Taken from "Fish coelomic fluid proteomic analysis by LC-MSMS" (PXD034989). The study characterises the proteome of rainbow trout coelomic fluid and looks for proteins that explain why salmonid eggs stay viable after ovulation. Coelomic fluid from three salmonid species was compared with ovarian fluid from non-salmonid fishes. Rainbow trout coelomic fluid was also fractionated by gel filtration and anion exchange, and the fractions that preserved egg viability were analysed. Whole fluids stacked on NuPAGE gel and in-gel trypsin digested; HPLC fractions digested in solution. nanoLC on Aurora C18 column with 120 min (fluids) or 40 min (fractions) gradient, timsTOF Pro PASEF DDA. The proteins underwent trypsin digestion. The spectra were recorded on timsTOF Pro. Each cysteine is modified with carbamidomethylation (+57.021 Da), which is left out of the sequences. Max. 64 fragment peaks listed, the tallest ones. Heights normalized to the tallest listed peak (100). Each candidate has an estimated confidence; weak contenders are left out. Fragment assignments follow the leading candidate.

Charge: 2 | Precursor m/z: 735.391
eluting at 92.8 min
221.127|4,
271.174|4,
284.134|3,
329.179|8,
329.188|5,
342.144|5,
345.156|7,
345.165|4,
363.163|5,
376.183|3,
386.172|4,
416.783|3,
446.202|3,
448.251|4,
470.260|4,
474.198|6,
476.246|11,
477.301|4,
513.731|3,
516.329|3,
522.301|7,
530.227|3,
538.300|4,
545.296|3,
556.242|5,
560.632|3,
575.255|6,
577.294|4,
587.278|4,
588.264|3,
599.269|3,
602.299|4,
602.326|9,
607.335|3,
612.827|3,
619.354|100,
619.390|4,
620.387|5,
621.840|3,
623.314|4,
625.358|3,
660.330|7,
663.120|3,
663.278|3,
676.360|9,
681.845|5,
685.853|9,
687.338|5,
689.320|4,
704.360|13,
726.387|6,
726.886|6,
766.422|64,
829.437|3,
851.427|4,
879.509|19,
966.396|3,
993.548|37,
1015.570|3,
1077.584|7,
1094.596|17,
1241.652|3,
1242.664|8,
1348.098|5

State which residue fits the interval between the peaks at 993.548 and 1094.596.
Spacing 101.048 -> threonine (T), residue mass 101.048.

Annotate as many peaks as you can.
ion	m/z
y4	522.301
y5	619.354
y6	766.422
y7	879.509
y8	993.548
y9	1094.596
y11^2	685.853
b3	376.183
b6	704.360
b7	851.427
y2-NH3	271.174
y5-NH3	602.326
y10-NH3^2	612.827
b6-NH3	687.338
a6	676.360
p-H2O^2	726.387
int(TNL)	329.179
int(FTN-H2O)	345.156
int(FTN)	363.163
int(FTNL)	476.246
p-H2O^2 13C	726.886

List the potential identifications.
VEFTNLFPFSLR
Confidence: very strong, 99%

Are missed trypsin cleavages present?
No.

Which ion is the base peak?
The ion observed at m/z 619.354 is y5. It represents the last 5 residues (PFSLR), charge 1+.

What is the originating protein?
Coagulation factor XIII A chain (LOC106578630, A0A1S3NCB4, Salmo salar), residues 552 to 563.